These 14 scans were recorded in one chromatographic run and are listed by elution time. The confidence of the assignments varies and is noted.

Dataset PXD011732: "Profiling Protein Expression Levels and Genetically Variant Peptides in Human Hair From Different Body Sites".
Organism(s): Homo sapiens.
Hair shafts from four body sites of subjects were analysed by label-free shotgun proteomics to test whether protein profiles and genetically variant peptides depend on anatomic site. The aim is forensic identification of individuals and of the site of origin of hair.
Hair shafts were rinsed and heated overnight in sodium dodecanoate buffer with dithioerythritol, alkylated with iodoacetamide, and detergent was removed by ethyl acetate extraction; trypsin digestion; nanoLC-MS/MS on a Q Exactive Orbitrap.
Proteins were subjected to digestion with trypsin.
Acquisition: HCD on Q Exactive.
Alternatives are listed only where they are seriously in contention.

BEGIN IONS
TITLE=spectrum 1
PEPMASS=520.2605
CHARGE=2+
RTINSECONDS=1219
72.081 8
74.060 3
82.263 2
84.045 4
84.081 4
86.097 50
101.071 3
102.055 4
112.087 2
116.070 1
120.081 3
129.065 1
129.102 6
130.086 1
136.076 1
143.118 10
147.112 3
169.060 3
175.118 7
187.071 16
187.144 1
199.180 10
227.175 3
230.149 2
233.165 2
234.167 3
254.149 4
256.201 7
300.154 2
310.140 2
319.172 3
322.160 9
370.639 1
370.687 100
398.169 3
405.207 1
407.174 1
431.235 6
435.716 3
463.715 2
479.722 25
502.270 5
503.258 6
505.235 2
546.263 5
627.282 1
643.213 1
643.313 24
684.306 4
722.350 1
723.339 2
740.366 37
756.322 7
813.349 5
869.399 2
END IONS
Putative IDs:
1. EGIPPDQQR 90%
Chemical formula: C43H70N14O16; Intensity explained: 65%
Fragment annotation: 370.687 -> y6++ | 86.097 -> L/I immonium | 740.366 -> y6 | 643.313 -> y5 | 187.071 -> b2 | 322.160 -> y5++ | 175.118 -> y1 | 431.235 -> y3 | 546.263 -> y4 | 102.055 -> a1 | 84.045 -> E-H2O immonium | 169.060 -> b2-H2O | 101.071 -> Q immonium | 300.154 -> b3 | 112.087 -> R-NH3 immonium | 310.140 -> int PPD | 723.339 -> y6-NH3 | 722.350 -> y6-H2O

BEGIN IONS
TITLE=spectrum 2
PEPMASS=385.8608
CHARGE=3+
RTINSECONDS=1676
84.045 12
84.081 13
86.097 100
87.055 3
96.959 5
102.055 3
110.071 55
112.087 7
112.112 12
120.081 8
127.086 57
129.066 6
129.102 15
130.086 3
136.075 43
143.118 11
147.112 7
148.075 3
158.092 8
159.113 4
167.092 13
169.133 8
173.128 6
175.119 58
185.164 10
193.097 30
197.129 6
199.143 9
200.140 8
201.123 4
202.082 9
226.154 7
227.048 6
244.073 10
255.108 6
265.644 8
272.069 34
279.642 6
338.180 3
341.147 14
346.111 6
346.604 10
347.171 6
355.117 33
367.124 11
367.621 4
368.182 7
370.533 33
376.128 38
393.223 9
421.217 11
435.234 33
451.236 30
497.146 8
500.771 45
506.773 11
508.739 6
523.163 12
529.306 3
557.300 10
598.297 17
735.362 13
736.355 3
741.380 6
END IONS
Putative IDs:
1. [Delta:H(2)C(2)]-ISGHHYPYR 85%
Intensity explained: 40%
Fragment annotation: 86.097 -> L/I immonium | 175.119 -> y1 | 110.071 -> H immonium | 136.075 -> Y immonium | 435.234 -> y3 | 598.297 -> y4 | 735.362 -> y5 | 112.112 -> a1 | 421.217 -> b4 | 199.143 -> a2 | 393.223 -> a4 | 158.092 -> y1-NH3 | 112.087 -> R-NH3 immonium | 368.182 -> y5++ | 279.642 -> b5++ | 508.739 -> y8++ | 338.180 -> y2

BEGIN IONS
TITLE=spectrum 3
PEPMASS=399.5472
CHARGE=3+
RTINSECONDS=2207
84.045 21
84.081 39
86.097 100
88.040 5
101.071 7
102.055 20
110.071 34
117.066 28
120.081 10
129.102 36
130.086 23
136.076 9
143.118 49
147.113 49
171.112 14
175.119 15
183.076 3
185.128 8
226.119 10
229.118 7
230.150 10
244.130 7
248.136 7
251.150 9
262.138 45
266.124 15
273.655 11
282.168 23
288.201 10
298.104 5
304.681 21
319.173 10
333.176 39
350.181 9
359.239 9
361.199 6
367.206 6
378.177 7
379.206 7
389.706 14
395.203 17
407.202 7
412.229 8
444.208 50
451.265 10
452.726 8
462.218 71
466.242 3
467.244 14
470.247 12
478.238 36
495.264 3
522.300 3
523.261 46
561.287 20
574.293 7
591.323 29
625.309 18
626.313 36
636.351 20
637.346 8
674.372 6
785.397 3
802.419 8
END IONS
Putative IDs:
1. [Carbamidomethyl]-SLHQLVEADK 65%
Fragment annotation: 86.097 -> L/I immonium | 462.218 -> y4 | 444.208 -> y4-H2O | 147.113 -> y1 | 523.261 -> b4 | 262.138 -> y2 | 333.176 -> y3 | 84.081 -> K-NH3 immonium | 129.102 -> y1-H2O | 110.071 -> H immonium | 117.066 -> a1 | 130.086 -> y1-NH3 | 84.045 -> E-H2O immonium | 636.351 -> b5 | 561.287 -> y5 | 102.055 -> E immonium | 395.203 -> b3 | 266.124 -> int HQ | 470.247 -> y8++ | 230.150 -> a2 | 251.150 -> int LH | 229.118 -> int VE | 101.071 -> Q immonium | 379.206 -> int LHQ | 244.130 -> y2-H2O | 674.372 -> y6 | 367.206 -> a3 | 88.040 -> D immonium | 785.397 -> y7-NH3 | 495.264 -> a4

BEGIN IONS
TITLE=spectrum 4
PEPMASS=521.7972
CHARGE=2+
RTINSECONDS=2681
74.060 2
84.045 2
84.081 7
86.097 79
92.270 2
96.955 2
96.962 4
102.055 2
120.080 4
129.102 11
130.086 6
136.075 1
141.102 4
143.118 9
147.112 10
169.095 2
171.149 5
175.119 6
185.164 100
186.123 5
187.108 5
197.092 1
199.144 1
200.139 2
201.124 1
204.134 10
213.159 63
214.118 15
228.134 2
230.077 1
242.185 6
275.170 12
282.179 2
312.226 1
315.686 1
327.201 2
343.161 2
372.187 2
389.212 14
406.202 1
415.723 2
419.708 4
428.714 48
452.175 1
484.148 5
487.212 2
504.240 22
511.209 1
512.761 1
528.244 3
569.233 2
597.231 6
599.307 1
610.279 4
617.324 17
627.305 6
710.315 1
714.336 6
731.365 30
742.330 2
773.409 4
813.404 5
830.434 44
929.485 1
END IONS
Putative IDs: no peptide assigned

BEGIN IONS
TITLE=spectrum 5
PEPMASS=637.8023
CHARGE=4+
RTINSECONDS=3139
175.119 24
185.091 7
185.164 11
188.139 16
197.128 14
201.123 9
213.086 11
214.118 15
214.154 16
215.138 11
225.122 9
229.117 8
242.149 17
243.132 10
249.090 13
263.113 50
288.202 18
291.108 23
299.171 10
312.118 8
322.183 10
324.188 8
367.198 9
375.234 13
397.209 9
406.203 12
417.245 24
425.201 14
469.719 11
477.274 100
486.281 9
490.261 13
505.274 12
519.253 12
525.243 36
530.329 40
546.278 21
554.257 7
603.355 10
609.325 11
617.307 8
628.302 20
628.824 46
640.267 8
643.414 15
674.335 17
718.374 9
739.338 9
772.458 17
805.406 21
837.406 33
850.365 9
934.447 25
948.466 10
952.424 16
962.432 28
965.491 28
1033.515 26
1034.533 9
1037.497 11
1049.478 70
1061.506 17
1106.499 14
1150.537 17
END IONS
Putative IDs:
1. IQEASH[Carbamidomethyl]SQVLTM[Oxidation]TPDYQSHFR 55%
2. IQE[Carbamidomethyl]ASHSQVLTM[Oxidation]TPDYQSHFR 10%
The fragments leave the site open.
Fragment annotation (top candidate): 1049.478 -> y8 | 525.243 -> y8++ | 837.406 -> y6 | 175.119 -> y1 | 546.278 -> y4 | 674.335 -> y5 | 242.149 -> b2 | 952.424 -> y7 | 214.154 -> a2 | 425.201 -> b4-NH3 | 519.253 -> b9++ | 1037.497 -> b9 | 469.719 -> b8++ | 322.183 -> y2 | 225.122 -> b2-NH3 | 617.307 -> b11-H2O++

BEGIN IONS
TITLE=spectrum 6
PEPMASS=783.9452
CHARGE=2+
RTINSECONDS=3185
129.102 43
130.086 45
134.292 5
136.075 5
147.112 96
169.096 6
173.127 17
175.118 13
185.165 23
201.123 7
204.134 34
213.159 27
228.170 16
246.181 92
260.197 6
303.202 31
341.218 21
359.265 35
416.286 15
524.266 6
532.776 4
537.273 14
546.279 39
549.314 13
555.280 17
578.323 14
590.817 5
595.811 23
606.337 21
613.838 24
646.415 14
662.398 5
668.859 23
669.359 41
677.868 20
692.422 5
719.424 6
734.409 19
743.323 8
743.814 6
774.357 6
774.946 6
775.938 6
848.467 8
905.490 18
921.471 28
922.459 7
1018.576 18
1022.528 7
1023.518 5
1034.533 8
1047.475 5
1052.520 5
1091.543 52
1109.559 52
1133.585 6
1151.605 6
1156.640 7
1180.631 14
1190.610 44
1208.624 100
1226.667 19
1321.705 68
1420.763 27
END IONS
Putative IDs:
1. VLQAHISD[Carbamidomethyl]TSVIVK 70%
Fragment annotation: 1208.624 -> b11 | 147.112 -> y1 | 246.181 -> y2 | 1321.705 -> b12 | 1091.543 -> b10-H2O | 1109.559 -> b10 | 130.086 -> y1-NH3 | 1190.610 -> b11-H2O | 129.102 -> y1-H2O | 669.359 -> y12-NH3++ | 546.279 -> b10-H2O++ | 359.265 -> y3 | 921.471 -> b8 | 1420.763 -> b13 | 213.159 -> b2 | 613.838 -> y11++ | 668.859 -> y12-H2O++ | 185.165 -> a2 | 595.811 -> b11-H2O++ | 341.218 -> b3 | 677.868 -> y12++ | 734.409 -> y13++ | 1226.667 -> y11 | 905.490 -> y8 | 1018.576 -> y9 | 555.280 -> b10++ | 173.127 -> int IS-CO | 228.170 -> y2-H2O | 578.323 -> y10++ | 1180.631 -> a11 | 646.415 -> y6 | 549.314 -> b5 | 1022.528 -> b9 | 201.123 -> int IS | 774.946 -> p-H2O++ | 662.398 -> b6

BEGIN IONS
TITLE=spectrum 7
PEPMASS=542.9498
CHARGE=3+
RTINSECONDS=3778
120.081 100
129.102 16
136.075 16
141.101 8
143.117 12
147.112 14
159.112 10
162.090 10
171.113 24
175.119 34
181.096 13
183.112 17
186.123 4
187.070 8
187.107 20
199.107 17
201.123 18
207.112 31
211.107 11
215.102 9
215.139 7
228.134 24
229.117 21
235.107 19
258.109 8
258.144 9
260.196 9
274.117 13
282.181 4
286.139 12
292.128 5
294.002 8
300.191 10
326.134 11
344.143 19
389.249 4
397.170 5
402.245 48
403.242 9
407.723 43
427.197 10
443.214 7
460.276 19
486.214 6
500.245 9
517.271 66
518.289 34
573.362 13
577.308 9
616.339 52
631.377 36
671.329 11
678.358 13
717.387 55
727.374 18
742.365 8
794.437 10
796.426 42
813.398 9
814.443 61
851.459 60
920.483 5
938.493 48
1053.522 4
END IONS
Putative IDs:
1. LN[Deamidated]VEVDAAPTVDLNR 80%
Fragment annotation: 517.271 -> y4 | 814.443 -> y7 | 717.387 -> y6 | 616.339 -> y5 | 402.245 -> y3 | 407.723 -> y7++ | 796.426 -> y7-H2O | 175.119 -> y1 | 171.113 -> int PT-CO | 228.134 -> int LN | 229.117 -> b2 | 187.107 -> int N[Deamidated]V-CO | 344.143 -> int N[Deamidated]VE | 201.123 -> a2 | 199.107 -> int PT | 181.096 -> int PT-H2O | 286.139 -> int VDA | 671.329 -> b6 | 211.107 -> b2-H2O | 326.134 -> int N[Deamidated]VE-H2O | 300.191 -> a3 | 215.102 -> int N[Deamidated]V | 813.398 -> b8 | 500.245 -> y4-NH3 | 742.365 -> b7 | 258.109 -> int DAA | 187.070 -> int DA | 443.214 -> int N[Deamidated]VEV | 1053.522 -> y10-H2O

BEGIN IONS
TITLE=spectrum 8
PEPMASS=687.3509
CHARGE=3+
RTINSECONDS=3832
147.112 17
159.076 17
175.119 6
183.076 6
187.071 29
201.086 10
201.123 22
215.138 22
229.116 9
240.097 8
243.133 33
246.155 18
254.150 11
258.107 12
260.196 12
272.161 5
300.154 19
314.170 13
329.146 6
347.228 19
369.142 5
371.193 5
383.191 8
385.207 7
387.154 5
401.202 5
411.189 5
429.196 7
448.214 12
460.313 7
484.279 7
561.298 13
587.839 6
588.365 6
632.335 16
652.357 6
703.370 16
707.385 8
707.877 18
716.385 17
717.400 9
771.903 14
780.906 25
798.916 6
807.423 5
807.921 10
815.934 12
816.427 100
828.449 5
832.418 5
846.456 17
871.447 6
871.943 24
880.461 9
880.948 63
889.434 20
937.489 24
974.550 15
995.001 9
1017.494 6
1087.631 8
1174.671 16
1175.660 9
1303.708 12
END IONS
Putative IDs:
1. ADLEAQ[Deamidated]QESLKEEQLSLK 90%
2. ADLEAQQ[Deamidated]ESLKEEQLSLK 10%
The fragments leave the site open.
Chemical formula: C87H146N22O35; Intensity explained: 76%
Fragment annotation (top candidate): 816.427 -> y14++ | 880.948 -> y15++ | 243.133 -> int LE | 187.071 -> b2 | 780.906 -> y13++ | 871.943 -> y15-H2O++ | 937.489 -> y16++ | 215.138 -> int LE-CO | 201.123 -> int SL | 347.228 -> y3 | 300.154 -> b3 | 707.877 -> y12-NH3++ | 159.076 -> a2 | 846.456 -> y7 | 147.112 -> y1 | 716.385 -> y12++ | 1174.671 -> y10 | 974.550 -> y8 | 771.903 -> y13-H2O++ | 314.170 -> int LEA | 258.107 -> int Q[Deamidated]Q | 260.196 -> y2 | 1303.708 -> y11 | 201.086 -> int EA | 807.921 -> y14-H2O++ isotope | 229.116 -> int DL | 995.001 -> y17++ | 707.385 -> y12-H2O++ | 1087.631 -> y9 | 429.196 -> b4 | 460.313 -> y4 | 652.357 -> y11++ | 183.076 -> int EA-H2O | 588.365 -> y5 | 587.839 -> y10++ | 329.146 -> int AQ[Deamidated]Q | 371.193 -> int EQL | 401.202 -> a4 | 828.449 -> y7-H2O | 272.161 -> a3 | 807.423 -> y14-H2O++ | 411.189 -> b4-H2O

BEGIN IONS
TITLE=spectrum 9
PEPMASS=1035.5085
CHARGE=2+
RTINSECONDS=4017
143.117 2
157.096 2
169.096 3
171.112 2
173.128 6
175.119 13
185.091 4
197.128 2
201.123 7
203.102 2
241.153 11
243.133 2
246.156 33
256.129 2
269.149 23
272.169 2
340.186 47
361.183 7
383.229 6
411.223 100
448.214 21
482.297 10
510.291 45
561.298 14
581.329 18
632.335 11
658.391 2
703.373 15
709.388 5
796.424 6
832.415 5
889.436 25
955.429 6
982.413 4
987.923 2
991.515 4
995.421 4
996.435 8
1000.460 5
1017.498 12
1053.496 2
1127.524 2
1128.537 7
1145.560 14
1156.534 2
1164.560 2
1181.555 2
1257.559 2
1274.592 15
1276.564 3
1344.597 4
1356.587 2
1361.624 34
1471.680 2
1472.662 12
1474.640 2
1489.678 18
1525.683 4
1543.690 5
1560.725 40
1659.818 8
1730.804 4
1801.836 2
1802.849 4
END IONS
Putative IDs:
1. [Delta:H(2)C(2)]-LEAAVAQSEQQGEAALSDAR 90%
Intensity explained: 87%
Fragment annotation: 411.223 -> b4 | 340.186 -> b3 | 510.291 -> b5 | 1560.725 -> y15 | 1361.624 -> y13 | 246.156 -> y2 | 889.436 -> y9 | 269.149 -> b2 | 448.214 -> y4 | 581.329 -> b6 | 1489.678 -> y14 | 1274.592 -> y12 | 703.373 -> y7 | 1145.560 -> y11 | 561.298 -> y5 | 175.119 -> y1 | 1017.498 -> y10 | 1472.662 -> y14-NH3 | 241.153 -> a2 | 632.335 -> y6 | 482.297 -> a5 | 361.183 -> y3 | 201.123 -> int LS | 383.229 -> a4 | 796.424 -> b8 | 173.128 -> int LS-CO | 709.388 -> b7 | 1000.460 -> y10-NH3 | 1543.690 -> y15-NH3 | 832.415 -> y8 | 1344.597 -> y13-NH3 | 171.112 -> int AV | 1471.680 -> y14-H2O | 143.117 -> int AV-CO | 1257.559 -> y12-NH3 | 1164.560 -> b11-NH3

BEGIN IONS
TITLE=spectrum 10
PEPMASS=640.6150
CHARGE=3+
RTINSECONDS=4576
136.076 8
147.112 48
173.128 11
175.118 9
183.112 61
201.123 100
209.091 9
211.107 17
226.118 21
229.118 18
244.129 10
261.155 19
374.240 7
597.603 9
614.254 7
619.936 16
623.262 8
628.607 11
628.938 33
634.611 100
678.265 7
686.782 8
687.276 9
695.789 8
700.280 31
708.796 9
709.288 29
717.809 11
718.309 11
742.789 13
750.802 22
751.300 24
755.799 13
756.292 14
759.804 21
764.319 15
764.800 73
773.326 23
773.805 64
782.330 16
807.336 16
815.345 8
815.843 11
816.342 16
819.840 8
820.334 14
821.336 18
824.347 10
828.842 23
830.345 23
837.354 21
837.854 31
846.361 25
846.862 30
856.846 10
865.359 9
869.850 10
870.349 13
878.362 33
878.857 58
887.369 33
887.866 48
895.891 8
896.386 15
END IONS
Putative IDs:
1. EVEQWFTTQTEELNK + a calcium ion in place of two protons (+37.947 Da) (site open) 35%
Fragment annotation: 634.611 -> p-H2O+++ | 201.123 -> a2 | 147.112 -> y1 | 837.854 -> y13-NH3++ | 846.862 -> y13++ isotope | 846.361 -> y13++ | 773.326 -> y12-NH3++ | 837.354 -> y13-H2O++ | 261.155 -> y2 | 229.118 -> b2 | 211.107 -> b2-H2O | 896.386 -> y14++ isotope | 718.309 -> y11++ isotope | 717.809 -> y11++ | 244.129 -> y2-NH3 | 597.603 -> y14+++ | 895.891 -> y14++ | 374.240 -> y3

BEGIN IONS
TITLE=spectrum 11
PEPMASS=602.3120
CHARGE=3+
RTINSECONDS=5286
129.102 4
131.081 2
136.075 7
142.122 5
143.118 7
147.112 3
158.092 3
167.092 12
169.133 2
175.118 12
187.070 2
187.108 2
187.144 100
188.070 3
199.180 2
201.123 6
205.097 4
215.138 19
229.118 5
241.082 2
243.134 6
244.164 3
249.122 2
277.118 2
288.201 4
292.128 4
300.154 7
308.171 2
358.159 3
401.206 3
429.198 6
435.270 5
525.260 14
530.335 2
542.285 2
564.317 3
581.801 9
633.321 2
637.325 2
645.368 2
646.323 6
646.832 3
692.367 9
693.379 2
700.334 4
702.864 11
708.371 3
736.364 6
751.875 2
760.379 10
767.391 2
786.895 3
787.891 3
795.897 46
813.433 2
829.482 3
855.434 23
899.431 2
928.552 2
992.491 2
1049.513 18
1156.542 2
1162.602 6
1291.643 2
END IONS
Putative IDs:
1. TIADLELH[Carbamidomethyl]YQEFIR 75%
Fragment annotation: 187.144 -> a2 | 795.897 -> y12++ | 855.434 -> y6 | 215.138 -> b2 | 1049.513 -> y7 | 525.260 -> y7++ | 175.118 -> y1 | 702.864 -> y10++ | 760.379 -> y11++ | 581.801 -> y8++ | 692.367 -> y5 | 136.075 -> Y immonium | 300.154 -> int IAD | 1162.602 -> y8 | 429.198 -> int ADLE | 201.123 -> int DL-CO | 646.323 -> y9++ | 243.134 -> int LE | 435.270 -> y3 | 229.118 -> int DL | 292.128 -> int YQ | 288.201 -> y2 | 358.159 -> int DLE | 401.206 -> b4 | 786.895 -> y12-H2O++ | 158.092 -> y1-NH3 | 564.317 -> y4 | 1291.643 -> y9 | 249.122 -> int EF-CO | 187.070 -> int AD | 308.171 -> int LH[Carbamidomethyl] | 277.118 -> int EF

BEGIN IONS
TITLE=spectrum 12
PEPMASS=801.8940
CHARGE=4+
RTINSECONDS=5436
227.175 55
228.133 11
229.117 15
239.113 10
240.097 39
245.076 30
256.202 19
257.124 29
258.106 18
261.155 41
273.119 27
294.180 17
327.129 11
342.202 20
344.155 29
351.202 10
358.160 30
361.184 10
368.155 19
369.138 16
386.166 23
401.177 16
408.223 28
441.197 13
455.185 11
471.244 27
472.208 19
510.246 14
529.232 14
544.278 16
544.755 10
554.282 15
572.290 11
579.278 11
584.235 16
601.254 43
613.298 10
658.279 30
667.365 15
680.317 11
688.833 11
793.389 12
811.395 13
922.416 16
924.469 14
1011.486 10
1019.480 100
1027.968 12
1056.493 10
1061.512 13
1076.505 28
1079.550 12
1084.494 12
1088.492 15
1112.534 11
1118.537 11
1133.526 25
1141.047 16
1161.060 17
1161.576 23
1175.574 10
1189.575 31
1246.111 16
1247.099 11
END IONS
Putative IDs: unknown

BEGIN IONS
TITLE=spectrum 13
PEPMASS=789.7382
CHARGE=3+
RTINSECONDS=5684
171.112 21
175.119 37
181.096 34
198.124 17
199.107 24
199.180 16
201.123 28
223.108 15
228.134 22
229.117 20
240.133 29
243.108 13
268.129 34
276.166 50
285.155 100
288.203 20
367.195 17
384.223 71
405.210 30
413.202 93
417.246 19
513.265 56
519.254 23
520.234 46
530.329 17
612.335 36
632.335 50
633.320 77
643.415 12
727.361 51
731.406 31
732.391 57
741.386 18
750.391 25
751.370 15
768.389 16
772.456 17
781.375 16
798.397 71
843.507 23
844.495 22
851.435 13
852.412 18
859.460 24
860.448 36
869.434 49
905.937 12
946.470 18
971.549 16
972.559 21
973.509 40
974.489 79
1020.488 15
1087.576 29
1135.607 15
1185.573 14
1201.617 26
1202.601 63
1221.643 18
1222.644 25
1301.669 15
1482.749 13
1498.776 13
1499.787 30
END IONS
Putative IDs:
1. [Carbamidomethyl]-LNVEVDAAPTVDLNQVLNETR 40%
Fragment annotation: 285.155 -> b2 | 413.202 -> int PTVD | 384.223 -> b3 | 798.397 -> b7 | 513.265 -> b4 | 727.361 -> b6 | 276.166 -> y2 | 632.335 -> y5 | 869.434 -> b8 | 973.509 -> y8 | 175.119 -> y1 | 612.335 -> b5 | 181.096 -> int PT-H2O | 268.129 -> b2-NH3 | 731.406 -> y6 | 405.210 -> y3 | 240.133 -> int AAP | 201.123 -> int TV | 1201.617 -> y10 | 859.460 -> y7 | 199.107 -> int PT | 519.254 -> y4 | 228.134 -> int LN | 171.112 -> b1 | 229.117 -> int VE | 741.386 -> y13-NH3++ | 852.412 -> b8-NH3 | 367.195 -> b3-NH3 | 781.375 -> b7-NH3 | 1498.776 -> y13 | 243.108 -> int NQ

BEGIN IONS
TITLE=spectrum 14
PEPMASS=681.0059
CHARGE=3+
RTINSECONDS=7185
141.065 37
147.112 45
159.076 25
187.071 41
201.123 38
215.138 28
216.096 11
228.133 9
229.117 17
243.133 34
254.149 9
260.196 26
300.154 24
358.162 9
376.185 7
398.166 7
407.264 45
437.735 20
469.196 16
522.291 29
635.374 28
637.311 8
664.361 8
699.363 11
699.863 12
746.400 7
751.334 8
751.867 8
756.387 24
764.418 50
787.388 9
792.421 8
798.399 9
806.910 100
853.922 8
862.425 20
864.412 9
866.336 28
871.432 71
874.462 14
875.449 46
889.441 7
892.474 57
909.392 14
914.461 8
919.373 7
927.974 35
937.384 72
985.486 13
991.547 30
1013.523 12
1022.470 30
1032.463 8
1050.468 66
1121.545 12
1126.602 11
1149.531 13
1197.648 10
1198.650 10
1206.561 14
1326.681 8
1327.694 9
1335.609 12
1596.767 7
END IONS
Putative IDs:
1. ADLETNAEALVQEIDFLK, carrying a sodium ion in place of a proton (+21.982 Da) at an undetermined site 90%
Fragment annotation: 806.910 -> y14++ | 937.384 -> b9 | 871.432 -> y15++ | 1050.468 -> b10 | 892.474 -> y7 | 764.418 -> y6 | 875.449 -> y7-NH3 | 407.264 -> y3 | 147.112 -> y1 | 187.071 -> b2 | 201.123 -> int DL-CO | 927.974 -> y16++ | 243.133 -> int LE | 991.547 -> y8 | 1022.470 -> a10 | 522.291 -> y4 | 215.138 -> int LE-CO | 635.374 -> y5 | 260.196 -> y2 | 159.076 -> a2 | 756.387 -> y13++ | 300.154 -> b3 | 862.425 -> y15-H2O++ | 437.735 -> y7-H2O++ | 229.117 -> int DL | 874.462 -> y7-H2O | 909.392 -> a9 | 1149.531 -> b11 | 985.486 -> y17++ | 699.863 -> y12++ isotope | 1121.545 -> a11 | 216.096 -> int TN | 699.363 -> y12++ | 1327.694 -> y11 isotope | 228.133 -> int VQ | 358.162 -> int DLE | 798.399 -> y14-NH3++ | 1032.463 -> b10-H2O | 1326.681 -> y11 | 919.373 -> b9-H2O | 746.400 -> y6-H2O | 376.185 -> int IDF